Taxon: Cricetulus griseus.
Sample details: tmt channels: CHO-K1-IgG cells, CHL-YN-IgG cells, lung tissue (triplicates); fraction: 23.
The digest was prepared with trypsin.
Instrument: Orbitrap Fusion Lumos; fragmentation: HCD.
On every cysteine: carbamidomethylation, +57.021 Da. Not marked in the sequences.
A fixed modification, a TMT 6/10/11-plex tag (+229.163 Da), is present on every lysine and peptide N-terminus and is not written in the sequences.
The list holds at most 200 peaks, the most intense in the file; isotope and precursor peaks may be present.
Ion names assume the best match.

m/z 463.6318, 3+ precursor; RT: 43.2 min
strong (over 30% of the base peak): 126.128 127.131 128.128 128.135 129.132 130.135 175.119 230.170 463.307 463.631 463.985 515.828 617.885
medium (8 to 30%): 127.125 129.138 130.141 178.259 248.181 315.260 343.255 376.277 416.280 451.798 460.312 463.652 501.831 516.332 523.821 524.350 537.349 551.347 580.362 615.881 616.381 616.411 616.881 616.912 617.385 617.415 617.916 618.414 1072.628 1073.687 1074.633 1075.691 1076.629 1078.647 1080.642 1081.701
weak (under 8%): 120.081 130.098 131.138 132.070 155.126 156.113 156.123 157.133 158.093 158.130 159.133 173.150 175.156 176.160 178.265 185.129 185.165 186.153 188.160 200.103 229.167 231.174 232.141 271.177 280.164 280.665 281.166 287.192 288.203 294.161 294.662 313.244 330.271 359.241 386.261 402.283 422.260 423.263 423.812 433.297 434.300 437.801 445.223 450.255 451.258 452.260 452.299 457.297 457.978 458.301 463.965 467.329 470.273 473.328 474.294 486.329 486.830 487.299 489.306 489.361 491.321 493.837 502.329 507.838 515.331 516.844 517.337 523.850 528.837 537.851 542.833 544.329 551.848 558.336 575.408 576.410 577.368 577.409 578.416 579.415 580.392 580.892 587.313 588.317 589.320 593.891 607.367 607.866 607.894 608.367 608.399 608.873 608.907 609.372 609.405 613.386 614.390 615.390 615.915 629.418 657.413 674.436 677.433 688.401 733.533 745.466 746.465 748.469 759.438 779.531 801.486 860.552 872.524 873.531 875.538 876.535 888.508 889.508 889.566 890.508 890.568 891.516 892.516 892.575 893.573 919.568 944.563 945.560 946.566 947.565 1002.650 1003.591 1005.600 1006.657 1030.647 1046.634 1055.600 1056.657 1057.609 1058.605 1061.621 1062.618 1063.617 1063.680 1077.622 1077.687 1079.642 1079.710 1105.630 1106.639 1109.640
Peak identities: 175.119 y1 +R, 288.203 y2 +L, 359.241 y3 +A, 487.299 y4 +Q, 558.336 y5 +A, 1046.634 y7 +MK, 523.821 y7++, 343.255 b1 +I, 474.294 b2 +M, 416.280 b3++ +K, 451.798 b4++ +A, 1030.647 b5 +Q, 515.828 b5++, 551.347 b6++ +A, 607.894 b7++ +L, 158.093 y1-NH3, 271.177 y2-NH3, 470.273 y4-NH3, 542.833 b6-NH3++, 315.260 a1, 1002.650 a5, 463.631 p+++, 688.401 internal MKAQ, 230.170 tag ion, 126.128 reporter ion, 127.125 reporter ion, 127.131 reporter ion, 128.128 reporter ion, 128.135 reporter ion, 129.132 reporter ion, 129.138 reporter ion, 130.135 reporter ion, 130.141 reporter ion, 131.138 reporter ion, 231.174 tag ion M+1, 452.299 b4++ M+1, 463.965 p+++ M+1, 516.332 b5++ M+1, 551.848 b6++ M+1, 608.399 b7++ M+1
Matches:
- IMKAQALR (near certain, 99%)
Elemental formula: C56[13C]8H115N15[15N]2O14S
Theoretical neutral mass: 1387.8739 Da
Share of listed intensity explained: 54%
Observed mass: 1387.874 Da
Order taken from the database: none